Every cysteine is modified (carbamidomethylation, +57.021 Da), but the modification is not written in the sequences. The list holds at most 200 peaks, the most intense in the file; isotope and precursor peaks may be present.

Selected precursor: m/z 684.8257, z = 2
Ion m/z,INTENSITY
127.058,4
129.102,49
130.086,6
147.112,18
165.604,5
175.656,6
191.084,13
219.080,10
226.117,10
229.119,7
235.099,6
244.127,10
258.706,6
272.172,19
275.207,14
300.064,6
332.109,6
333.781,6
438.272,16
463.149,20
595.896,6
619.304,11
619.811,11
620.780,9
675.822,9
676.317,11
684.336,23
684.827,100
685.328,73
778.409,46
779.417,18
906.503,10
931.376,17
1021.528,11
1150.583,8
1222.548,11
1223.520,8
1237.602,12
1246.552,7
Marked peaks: y1 +K at 147.112 | y2 +K at 275.207 | y3 +Y at 438.272 | y6 +PQD at 778.409 | y7 +K at 906.503 | y8 +D at 1021.528 | y9 +E at 1150.583 | y10 +S at 1237.602 | y10^2+ at 619.304 | b2 +MS at 219.080 | b4 +ED at 463.149 | b8 at 931.376 | b10 +YK at 1222.548 | y1-18 at 129.102 | y1-17 at 130.086 | a2 at 191.084 | parent-18^2+ at 675.822 | parent-17^2+ at 676.317 | parent^2+ at 684.827 | PQ internal at 226.117 | DK internal at 244.127 | SED internal at 332.109 | y10^2+ isotope at 619.811 | parent^2+ isotope at 685.328 | y6 isotope at 779.417
First choice: MSEDKPQDYKK
Chance of being right: 99%
Other possibilities: none found
Chemical formula: C58H93N15O21S
Monoisotopic mass: 1367.6391 Da
Share of listed intensity explained: 81%
Cleavages seen: 8 of 10
Source protein: Catenin beta-1 (CTNNB1, P35222)
Protein positions: 662-672
Precursor neutral mass: 1367.637 Da
Stretches of unproven order: P6-D8

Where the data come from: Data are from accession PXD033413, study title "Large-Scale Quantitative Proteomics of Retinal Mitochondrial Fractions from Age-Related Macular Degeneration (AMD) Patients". Organism of origin: Homo sapiens. Recorded for this sample: material: retinal pigment epithelium, organelle-enriched fraction; clinical group: no AMD (Minnesota Grading System stage 1). Digestion: trypsin. Recorded on Orbitrap Fusion Lumos.